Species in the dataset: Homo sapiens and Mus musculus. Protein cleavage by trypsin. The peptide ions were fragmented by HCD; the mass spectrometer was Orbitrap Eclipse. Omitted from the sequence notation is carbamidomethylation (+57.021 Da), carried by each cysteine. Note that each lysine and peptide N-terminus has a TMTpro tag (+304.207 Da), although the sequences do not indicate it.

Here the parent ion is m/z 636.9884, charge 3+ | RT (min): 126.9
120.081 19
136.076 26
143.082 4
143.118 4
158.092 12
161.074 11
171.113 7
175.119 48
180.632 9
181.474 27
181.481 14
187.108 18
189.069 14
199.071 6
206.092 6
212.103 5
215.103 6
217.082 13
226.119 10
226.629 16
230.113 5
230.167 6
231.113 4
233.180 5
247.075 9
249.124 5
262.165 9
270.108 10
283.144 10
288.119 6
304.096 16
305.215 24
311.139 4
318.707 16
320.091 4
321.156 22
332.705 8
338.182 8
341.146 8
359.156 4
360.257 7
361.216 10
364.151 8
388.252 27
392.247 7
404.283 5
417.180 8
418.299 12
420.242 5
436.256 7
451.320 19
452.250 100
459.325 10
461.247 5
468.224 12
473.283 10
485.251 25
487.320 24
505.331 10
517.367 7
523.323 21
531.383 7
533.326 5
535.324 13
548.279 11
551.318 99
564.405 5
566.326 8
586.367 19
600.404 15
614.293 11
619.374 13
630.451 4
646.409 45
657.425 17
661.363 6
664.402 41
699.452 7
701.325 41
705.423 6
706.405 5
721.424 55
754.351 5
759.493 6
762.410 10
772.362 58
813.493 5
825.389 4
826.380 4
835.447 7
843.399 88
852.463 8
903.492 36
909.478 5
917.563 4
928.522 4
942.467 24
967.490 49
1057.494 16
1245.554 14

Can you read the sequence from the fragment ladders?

From precursor m/z 636.9884 and charge 3+, the neutral mass comes to 1907.943 Da.

y series, C-terminal end first, starting from the mass of water plus a proton (19.018):
y1 175.119: +156.101 = R
y2 338.182: +163.063 = Y
y3 485.251: +147.069 = F
y4 614.293: +129.042 = E
y5 701.325: +87.032 = S
y6 772.362: +71.037 = A
y7 843.399: +71.037 = A
y8 942.467: +99.068 = V
y9 1057.494: +115.027 = D
y11 1245.554: +188.060 = possibly G + M, or S + T (order not shown)
Final y -> MH+: 663.40 = a stretch that the mass alone does not identify

With a proton (1.007) as the starting point, the b ladder from the N-terminus reads:
b1 452.250: +451.243 = M(+15.99) with the terminal +304.21
b2 551.318: +99.068 = V
b3 664.402: +113.084 = L/I
b4 721.424: +57.022 = G
b5 852.463: +131.039 = M
b6 967.490: +115.027 = D

Record: peptide M(+15.99)VIGMDVAASEFYR, matched; mass 1907.945 Da, calculated. Note that the steps do not separate L from I.

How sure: almost certain
Peak assignments: 120.081 (imm(F)), 136.076 (imm(Y)), 143.082 (internal AA), 143.118 (internal IG-CO), 158.092 (y1-NH3), 161.074 (internal GM-CO), 171.113 (internal IG), 175.119 (y1), 187.108 (internal DV-CO), 189.069 (internal GM), 199.071 (internal SE-H2O), 212.103 (internal AAS-H2O), 215.103 (internal DV), 217.082 (internal SE), 230.113 (internal AAS), 247.075 (internal MD), 270.108 (internal ASE-H2O), 283.144 (internal FY-CO), 288.119 (internal ASE), 304.096 (internal GMD), 305.215 (cleaved tag), 311.139 (internal FY), 321.156 (y2-NH3), 338.182 (y2), 359.156 (internal AASE), 364.151 (internal SEF), 417.180 (internal IGMD), 452.250 (b1), 468.224 (y3-NH3), 485.251 (y3), 487.320 (b2-CH4SO), 523.323 (a2), 551.318 (b2), 600.404 (b3-CH4SO), 614.293 (y4), 657.425 (b4-CH4SO), 664.402 (b3), 701.325 (y5), 721.424 (b4), 754.351 (y6-H2O), 772.362 (y6), 825.389 (y7-H2O), 826.380 (y7-NH3), 843.399 (y7), 852.463 (b5), 903.492 (b6-CH4SO), 942.467 (y8), 967.490 (b6), 1057.494 (y9), 1245.554 (y11)